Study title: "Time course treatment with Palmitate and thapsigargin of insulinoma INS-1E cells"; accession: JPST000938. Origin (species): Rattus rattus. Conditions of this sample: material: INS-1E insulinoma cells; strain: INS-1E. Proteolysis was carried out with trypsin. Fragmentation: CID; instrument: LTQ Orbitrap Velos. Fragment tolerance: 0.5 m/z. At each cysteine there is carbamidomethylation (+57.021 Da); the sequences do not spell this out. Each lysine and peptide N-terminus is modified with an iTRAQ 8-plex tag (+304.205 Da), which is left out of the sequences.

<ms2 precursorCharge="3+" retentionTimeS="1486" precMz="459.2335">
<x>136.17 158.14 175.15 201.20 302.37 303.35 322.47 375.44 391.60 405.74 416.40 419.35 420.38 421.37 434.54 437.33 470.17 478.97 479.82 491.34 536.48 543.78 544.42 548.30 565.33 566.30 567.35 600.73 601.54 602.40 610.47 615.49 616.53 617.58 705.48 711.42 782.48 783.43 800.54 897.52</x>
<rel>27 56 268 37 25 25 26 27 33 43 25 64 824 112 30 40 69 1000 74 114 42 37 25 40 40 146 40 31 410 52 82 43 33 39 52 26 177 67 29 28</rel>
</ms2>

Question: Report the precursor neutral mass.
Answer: Taking the proton mass 1.00728 off the m/z and then multiplying by 3 gives 1374.679 Da.

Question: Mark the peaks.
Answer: y1 175.15, y3 437.33, y4 566.30, y7^2 478.97, b1 420.38, b2 491.34, b4^2 405.74, b6^2 543.78, b7^2 601.54, y1-17 158.14, y3-18 419.35, y4-18 548.30, a4 782.48, immonium Y 136.17, b1 M+1 421.37, y4 M+1 567.35

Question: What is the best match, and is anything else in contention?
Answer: DAYREFDR (almost certain, 99%)

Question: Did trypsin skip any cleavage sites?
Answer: n = 1; after R4.

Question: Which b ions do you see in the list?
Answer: b1, b2, b4, b6 and b7.